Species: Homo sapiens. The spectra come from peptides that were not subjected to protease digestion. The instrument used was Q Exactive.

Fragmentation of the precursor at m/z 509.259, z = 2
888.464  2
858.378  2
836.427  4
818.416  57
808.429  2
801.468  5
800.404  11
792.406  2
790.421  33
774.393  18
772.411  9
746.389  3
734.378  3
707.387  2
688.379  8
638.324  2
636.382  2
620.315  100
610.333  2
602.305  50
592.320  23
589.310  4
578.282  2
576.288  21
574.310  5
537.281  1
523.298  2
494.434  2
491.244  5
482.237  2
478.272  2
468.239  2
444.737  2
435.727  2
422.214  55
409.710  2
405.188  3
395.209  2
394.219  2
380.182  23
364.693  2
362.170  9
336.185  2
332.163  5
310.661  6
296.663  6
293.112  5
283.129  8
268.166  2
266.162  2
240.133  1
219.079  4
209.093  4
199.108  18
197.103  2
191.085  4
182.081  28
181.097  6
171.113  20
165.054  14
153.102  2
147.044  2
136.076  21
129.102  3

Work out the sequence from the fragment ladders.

In neutral form, the 2+ precursor at m/z 509.259 has a mass of 1016.503 Da.

y series, read from the C-terminus, beginning at water plus a proton (19.018):
y1 182.081: +163.063 = Y
y2 283.129: +101.048 = T
y3 380.182: +97.053 = P
y5 578.282: +198.100 = a gap that may be P + T (this step gives no order)
y6 734.378: +156.096 = R
y8 888.464: +154.086 = a gap that may be G + P (this step gives no order)
Final y -> MH+: 129.05 = E

b series | from N-terminus | start H+ (1.007):
b 537.281: +536.274 = an open gap
b 638.324: +101.043 = T
b 836.427: +198.103 = a gap that may be P + T (this step gives no order)
From the final b ion to the whole peptide (MH+ minus water): 163.07 = Y

From b 537.281, y 578.282 and the neutral mass: 97.04 = P

What the steps support is E[gap 154.086]RPTPTY; they leave the rest open.

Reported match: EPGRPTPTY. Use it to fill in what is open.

154.086 = PG (calculated 154.074)
Calculated mass 1016.493 Da; observed 1016.503 Da.

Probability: 99%
Marked peaks: 620.315 = b6-H2O; 818.416 = b8-H2O; 422.214 = b4-H2O; 182.081 = y1; 380.182 = y3; 136.076 = Y immonium; 199.108 = a2; 362.170 = y3-H2O; 283.129 = y2; 310.661 = b6-H2O++; 209.093 = b2-H2O; 836.427 = b8; 734.378 = y6; 638.324 = b6; 610.333 = a6; 409.710 = b8-H2O++; 808.429 = a8; 578.282 = y5; 435.727 = y8-H2O++; 888.464 = y8; 444.737 = y8++; 537.281 = b5